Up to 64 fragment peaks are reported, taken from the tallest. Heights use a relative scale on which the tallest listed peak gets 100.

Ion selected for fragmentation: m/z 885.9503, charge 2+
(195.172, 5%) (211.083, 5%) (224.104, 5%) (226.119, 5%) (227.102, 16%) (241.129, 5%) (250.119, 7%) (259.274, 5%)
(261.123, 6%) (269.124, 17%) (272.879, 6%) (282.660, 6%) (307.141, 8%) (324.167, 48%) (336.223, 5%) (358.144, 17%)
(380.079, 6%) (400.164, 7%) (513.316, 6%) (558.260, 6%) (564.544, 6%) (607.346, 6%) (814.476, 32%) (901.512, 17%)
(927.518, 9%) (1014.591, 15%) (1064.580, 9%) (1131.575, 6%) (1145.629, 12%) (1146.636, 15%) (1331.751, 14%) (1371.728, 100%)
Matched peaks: y8 at 814.476, y9 +S at 901.512, y10 +L at 1014.591, y11 +M at 1145.629, y13 +PE at 1371.728, b4 at 269.124, b5 +M at 400.164, a4 at 241.129, internal PE at 227.102, internal MPE at 358.144, internal PEMLS at 558.260, y11 iso1 at 1146.636
Peptide call: GGPGMPEMLSPTSAIIGR (confidence 0.90)
Mods: none
Elemental formula: C75H127N21O24S2
Calculated monoisotopic mass: 1769.8804 Da
Error: +3.2 ppm
Share of listed intensity explained: 60%
Backbone bonds with an ion: 6 of 17
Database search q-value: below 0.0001
Protein match: Dihydroxy-acid dehydratase (ilvD, Q8KER4)
Species: Chlorobaculum tepidum
Observed mass: 1769.886 Da

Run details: Material from Chlorobaculum tepidum TLS was analysed. Sample conditions: material: whole cell lysate; time: 40 hours post incubation. Digestion: trypsin. Ion dissociation was performed by HCD.